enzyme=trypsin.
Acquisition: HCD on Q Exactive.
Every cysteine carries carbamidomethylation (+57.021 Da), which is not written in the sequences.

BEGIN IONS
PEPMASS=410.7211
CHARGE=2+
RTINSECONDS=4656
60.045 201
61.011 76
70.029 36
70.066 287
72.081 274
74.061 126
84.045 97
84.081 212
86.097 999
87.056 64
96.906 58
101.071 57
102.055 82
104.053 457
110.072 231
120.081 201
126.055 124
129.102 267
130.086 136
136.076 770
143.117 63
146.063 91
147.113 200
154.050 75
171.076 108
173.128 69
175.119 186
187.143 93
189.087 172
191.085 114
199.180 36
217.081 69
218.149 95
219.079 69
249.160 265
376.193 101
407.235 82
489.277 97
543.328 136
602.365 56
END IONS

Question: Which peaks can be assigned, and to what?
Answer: 175.119 y1, 376.193 y3, 489.277 y4, 602.365 y5, 219.079 b2, 191.085 a2, 60.045 immonium S, 86.097 immonium L/I, 87.056 immonium N, 104.053 immonium M

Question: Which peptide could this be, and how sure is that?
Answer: MSLLNSR [good, 95%]

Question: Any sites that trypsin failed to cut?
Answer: There are none.

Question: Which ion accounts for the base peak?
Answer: m/z: 86.097 | Ion: immonium L/I | Description: the immonium ion of leucine or isoleucine

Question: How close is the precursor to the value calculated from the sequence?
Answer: Error +0.5 ppm vs. calculated m/z 410.7209.

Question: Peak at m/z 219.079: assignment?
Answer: The ion b2 accounts for m/z 219.079: the first 2 residues (MS), charge 1+.